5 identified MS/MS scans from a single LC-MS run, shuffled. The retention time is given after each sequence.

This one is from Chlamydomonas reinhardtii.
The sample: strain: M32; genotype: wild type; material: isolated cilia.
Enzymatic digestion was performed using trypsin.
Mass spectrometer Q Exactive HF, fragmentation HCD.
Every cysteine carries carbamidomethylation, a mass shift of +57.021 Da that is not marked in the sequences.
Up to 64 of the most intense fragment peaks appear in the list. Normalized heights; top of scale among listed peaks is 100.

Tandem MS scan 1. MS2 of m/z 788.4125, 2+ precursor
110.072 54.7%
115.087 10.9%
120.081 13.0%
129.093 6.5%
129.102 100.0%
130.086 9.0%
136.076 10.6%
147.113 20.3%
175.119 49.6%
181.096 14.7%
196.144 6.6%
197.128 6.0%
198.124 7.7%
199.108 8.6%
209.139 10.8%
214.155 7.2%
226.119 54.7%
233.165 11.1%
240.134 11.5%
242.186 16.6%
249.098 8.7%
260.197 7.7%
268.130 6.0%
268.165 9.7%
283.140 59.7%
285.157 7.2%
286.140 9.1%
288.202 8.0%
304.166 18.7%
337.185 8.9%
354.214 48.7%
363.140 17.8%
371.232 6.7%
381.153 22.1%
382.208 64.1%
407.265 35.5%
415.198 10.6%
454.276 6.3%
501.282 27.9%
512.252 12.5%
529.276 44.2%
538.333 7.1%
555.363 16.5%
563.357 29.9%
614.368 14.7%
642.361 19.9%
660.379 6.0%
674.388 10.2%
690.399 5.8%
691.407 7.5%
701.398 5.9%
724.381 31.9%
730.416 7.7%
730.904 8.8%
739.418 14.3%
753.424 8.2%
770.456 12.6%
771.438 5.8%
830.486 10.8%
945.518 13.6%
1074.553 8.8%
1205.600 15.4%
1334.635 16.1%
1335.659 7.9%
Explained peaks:
mz,ion
175.119,y1 +R
288.202,y2 +I
555.363,y5 +PAV
830.486,y7 +QF
945.518,y8 +D
1074.553,y9 +E
1205.600,y10 +M
1334.635,y11 +E
242.186,b2 +LK
371.232,b3 +E
538.333,y5-NH3
529.276,y9-NH3²⁺
120.081,F immonium
Plausible peptides:
1. LKEMEDQFPAVIR - very high, 98%
RT (min): 105.9

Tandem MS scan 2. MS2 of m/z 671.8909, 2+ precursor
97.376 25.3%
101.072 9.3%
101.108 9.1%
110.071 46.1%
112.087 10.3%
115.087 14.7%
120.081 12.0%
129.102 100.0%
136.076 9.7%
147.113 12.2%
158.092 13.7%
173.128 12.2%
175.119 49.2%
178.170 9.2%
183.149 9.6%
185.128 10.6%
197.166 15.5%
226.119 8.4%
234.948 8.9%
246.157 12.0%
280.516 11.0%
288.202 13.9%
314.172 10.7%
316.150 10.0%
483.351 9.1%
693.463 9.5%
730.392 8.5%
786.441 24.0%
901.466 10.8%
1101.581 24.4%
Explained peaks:
mz,ion
175.119,y1 +R
288.202,y2 +L
786.441,y6
901.466,y7 +D
1101.581,y9 +TV
158.092,y1-NH3
101.108,a1
316.150,int(TVD)
101.072,Q immonium
112.087,R-NH3 immonium
Plausible peptides:
1. KITVDLEQQLR - very high, 99%
RT (min): 91.2

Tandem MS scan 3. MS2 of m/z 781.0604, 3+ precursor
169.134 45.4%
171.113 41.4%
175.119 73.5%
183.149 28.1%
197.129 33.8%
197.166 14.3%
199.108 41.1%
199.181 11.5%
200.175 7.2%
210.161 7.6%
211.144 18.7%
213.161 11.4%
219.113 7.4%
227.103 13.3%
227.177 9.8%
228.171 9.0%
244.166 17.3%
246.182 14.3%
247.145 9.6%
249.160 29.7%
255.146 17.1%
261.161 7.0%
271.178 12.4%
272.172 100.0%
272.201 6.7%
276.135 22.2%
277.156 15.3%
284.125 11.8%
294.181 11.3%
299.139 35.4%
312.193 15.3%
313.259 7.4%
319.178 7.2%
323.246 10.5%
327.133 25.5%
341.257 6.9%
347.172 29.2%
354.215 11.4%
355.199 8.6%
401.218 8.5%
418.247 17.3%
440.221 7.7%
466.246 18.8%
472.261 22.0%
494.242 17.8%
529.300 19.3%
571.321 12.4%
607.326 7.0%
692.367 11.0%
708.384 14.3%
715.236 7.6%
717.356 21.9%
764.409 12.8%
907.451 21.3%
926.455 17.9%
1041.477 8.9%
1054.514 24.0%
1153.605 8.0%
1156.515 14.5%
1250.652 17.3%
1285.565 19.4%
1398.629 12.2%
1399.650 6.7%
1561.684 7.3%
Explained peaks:
mz,ion
175.119,y1 +R
272.172,y2 +P
401.218,y3 +E
571.321,y5 +VA
708.384,y6 +H
926.455,y8 +SM
1041.477,y9 +D
1156.515,y10 +D
1285.565,y11 +E
1398.629,y12 +L
1561.684,y13 +Y
228.171,b2 +KV
341.257,b3 +I
472.261,b7²⁺
255.146,y2-NH3
277.156,y5-H2O²⁺
210.161,b2-H2O
211.144,b2-NH3
323.246,b3-H2O
200.175,a2
313.259,a3
440.221,int(LYY)
Plausible peptides:
1. KVILYYYLEDDSMHVAEPR - very high, 99%
Probably co-isolated: TPLPVFGGTYGPEVK, 2+, precursor 781.42. Ions: b2 199.108, y2 246.182, b3 312.193, y5 529.300, y6 692.367, y9 907.451, y12 1250.652
RT (min): 129.6

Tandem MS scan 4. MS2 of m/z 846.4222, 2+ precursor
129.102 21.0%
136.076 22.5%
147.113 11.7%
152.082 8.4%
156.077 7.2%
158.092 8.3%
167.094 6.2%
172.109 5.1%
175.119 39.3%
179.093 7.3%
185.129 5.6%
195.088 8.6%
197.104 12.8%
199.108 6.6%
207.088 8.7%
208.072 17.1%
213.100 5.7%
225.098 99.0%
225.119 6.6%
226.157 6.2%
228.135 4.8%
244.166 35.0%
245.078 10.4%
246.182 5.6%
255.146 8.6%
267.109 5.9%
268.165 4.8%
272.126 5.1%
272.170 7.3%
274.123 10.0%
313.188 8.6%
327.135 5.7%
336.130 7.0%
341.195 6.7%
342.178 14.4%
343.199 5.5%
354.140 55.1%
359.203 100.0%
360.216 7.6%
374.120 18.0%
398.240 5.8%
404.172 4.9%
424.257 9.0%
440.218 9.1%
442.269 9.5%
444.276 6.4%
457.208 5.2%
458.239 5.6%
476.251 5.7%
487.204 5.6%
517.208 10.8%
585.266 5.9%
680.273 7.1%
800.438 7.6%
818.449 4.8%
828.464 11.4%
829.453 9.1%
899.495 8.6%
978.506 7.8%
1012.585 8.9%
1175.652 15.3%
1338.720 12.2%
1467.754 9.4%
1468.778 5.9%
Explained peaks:
mz,ion
175.119,y1 +R
359.203,y3 +PS
800.438,y7
899.495,y8 +V
1012.585,y9 +L
1175.652,y10 +Y
1338.720,y11 +Y
1467.754,y12 +E
225.098,b2 +SH
354.140,b3 +E
517.208,b4 +Y
680.273,b5 +Y
158.092,y1-NH3
341.195,y3-H2O
342.178,y3-NH3
457.208,y4-NH3
585.266,y5-NH3
207.088,b2-H2O
336.130,b3-H2O
197.104,a2
228.135,int(VQ)
267.109,int(HE)
327.135,int(YY)
440.218,int(YYL)
136.076,Y immonium
Plausible peptides:
1. SHEYYLVVVQDPSR - very high, 99%
RT (min): 101.0

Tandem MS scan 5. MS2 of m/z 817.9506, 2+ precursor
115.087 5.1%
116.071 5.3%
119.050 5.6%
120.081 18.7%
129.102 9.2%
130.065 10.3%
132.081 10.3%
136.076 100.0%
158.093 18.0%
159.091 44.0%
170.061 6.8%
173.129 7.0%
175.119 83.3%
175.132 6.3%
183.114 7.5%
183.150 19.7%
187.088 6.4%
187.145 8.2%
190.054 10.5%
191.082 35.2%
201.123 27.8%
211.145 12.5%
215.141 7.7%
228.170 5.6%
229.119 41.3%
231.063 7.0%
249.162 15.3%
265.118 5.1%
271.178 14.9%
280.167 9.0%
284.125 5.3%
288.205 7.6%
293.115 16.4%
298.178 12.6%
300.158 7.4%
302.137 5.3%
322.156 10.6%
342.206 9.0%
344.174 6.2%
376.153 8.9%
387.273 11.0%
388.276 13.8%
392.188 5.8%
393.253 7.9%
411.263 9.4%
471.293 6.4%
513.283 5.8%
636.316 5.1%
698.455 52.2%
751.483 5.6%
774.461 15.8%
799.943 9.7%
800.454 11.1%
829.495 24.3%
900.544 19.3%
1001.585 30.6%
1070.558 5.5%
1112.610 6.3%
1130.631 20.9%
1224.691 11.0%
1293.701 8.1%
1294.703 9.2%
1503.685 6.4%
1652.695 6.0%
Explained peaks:
mz,ion
175.119,y1 +R
288.205,y2 +I
698.455,y6
829.495,y7 +M
900.544,y8 +A
1001.585,y9 +T
1130.631,y10 +E
1293.701,y11 +Y
229.119,b2 +LD
342.206,b3 +L
158.093,y1-NH3
271.178,y2-NH3
471.293,y4-NH3
1112.610,y10-H2O
201.123,a2
183.150,int(PI-CO)
211.145,int(PI)
265.118,int(YE-CO)
280.167,int(PIS-H2O)
284.125,int(ETA-H2O)
293.115,int(YE)
298.178,int(PIS)
302.137,int(ETA)
411.263,int(PISL)
136.076,Y immonium
1294.703,y11 iso1
Plausible peptides:
1. LDLYETAMPISLIR - very high, 99%
RT (min): 168.1